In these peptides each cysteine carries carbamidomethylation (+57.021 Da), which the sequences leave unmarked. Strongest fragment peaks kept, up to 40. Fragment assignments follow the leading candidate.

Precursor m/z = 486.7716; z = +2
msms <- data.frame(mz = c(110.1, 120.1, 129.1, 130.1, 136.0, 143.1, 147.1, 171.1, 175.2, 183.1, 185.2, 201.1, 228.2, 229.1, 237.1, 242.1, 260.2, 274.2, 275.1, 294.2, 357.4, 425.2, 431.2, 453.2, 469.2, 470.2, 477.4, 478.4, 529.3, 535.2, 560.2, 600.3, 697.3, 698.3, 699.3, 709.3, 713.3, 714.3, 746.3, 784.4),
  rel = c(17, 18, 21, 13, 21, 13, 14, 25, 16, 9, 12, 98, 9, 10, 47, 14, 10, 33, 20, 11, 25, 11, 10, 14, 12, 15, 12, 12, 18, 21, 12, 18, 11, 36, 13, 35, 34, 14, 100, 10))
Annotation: y1 (147.1); y5 (529.3); y8 (784.4); y1-18 (129.1); b2-18 (171.1); b3-18 (242.1); y2 or b3 (260.2); y7(2+) or b4 (357.4); y7 or b8 (713.3)
Suggested sequence: TSAPSPTALK
Conf.: very strong
Bond coverage: 3 of 9
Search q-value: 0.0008
Taxon: Homo sapiens
Neutral mass: 971.529 Da

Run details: Source species: Homo sapiens. Sample details: treatment: Myc-Trap pull-down (bait ONECUT2-myc); extract: Myc-Trap immunoprecipitate, in-gel tryptic digest. The proteins were cleaved with trypsin. Instrument for these spectra: Orbitrap Fusion Lumos. Expect fragment mass errors of up to 0.5 m/z.